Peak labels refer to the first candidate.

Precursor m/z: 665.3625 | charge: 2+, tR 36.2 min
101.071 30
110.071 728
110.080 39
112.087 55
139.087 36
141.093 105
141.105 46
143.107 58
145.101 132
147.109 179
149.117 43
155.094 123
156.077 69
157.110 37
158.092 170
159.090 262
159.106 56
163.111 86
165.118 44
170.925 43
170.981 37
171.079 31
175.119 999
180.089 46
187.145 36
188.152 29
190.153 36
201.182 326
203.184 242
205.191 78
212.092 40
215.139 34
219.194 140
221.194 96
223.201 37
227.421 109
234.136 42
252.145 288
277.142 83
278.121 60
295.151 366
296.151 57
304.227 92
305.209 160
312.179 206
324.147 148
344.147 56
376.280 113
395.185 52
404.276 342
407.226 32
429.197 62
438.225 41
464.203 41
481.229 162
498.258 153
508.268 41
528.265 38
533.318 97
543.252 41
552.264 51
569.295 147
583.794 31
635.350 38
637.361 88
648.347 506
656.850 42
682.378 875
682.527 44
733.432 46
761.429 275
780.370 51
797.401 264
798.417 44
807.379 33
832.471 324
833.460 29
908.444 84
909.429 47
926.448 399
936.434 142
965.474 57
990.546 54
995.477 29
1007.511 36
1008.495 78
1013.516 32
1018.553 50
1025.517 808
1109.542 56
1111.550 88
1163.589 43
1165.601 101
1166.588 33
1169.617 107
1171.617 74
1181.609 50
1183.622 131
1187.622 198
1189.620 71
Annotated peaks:
mz,ion
110.07,Imm-H
112.09,Imm-R-NH3
157.11,y1-H2O
158.09,y1-NH3
159.09,Imm-W
175.12,y1
295.15,y2-NH3
296.15,internal WH-CO
312.18,y2
324.15,internal WH
376.28,a1
395.19,internal AWH
404.28,b1
429.20,internal EDLA
481.23,y3-NH3
498.26,y3
508.27,internal LAWH
533.32,b2
552.26,y4-NH3
569.30,y4
648.35,b3
656.85,p-NH3²⁺
682.38,y5
761.43,b4
780.37,y6-NH3
797.40,y6
832.47,b5
908.44,y7-H2O
909.43,y7-NH3
926.45,y7
1018.55,b6
Putative peptide: (itraq8)-VEDLAWHR (0.99)
Molecular formula: C53[13C]7H92N17[15N]O16; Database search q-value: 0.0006; Precursor neutral mass: 1328.710 Da; Stretches of unproven order: none

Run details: organism=Capra hircus. Sample details: strain: Anhui white goat; material: ovary; itraq mix: prepubertal and pubertal ovaries. Proteins were subjected to digestion with trypsin. MS used: Q Exactive HF.